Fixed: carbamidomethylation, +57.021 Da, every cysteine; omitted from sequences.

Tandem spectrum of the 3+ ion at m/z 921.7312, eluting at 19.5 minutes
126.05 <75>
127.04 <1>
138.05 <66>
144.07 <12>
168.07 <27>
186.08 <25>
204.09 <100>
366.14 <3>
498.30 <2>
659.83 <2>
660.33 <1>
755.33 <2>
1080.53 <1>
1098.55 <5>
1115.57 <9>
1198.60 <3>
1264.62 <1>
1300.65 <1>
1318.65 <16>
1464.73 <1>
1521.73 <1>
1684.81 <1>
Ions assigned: y4 (498.30), b7 (755.33), ox HexNAc fragment (138.05), ox HexNAc fragment (144.07), ox HexNAc-2H2O (168.07), ox HexNAc-H2O (186.08), ox HexNAc (204.09), ox HexHexNAc (366.14), Y1++ (659.83), Y0 (1115.57), Y1 (1318.65), Y1+Fuc (1464.73), Y2 (1521.73)
ID: STEVSN[Glycan:HexNAc5Hex3Fuc1]HTLK
Confidence: probable, 90%
Alternative assignments: -
Modified residues: an N-glycan of composition HexNAc5Hex3Fuc1 on N6 | Monoisotopic mass: 2762.1751 Da | Species: Mus musculus | Neutral mass: 2762.172 Da

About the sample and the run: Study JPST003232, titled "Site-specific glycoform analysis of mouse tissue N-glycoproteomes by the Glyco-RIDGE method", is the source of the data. The sample under study is from Mus musculus. The sample: material: testis. The enzyme used for digestion was trypsin. Spectrometer: LTQ Orbitrap Velos.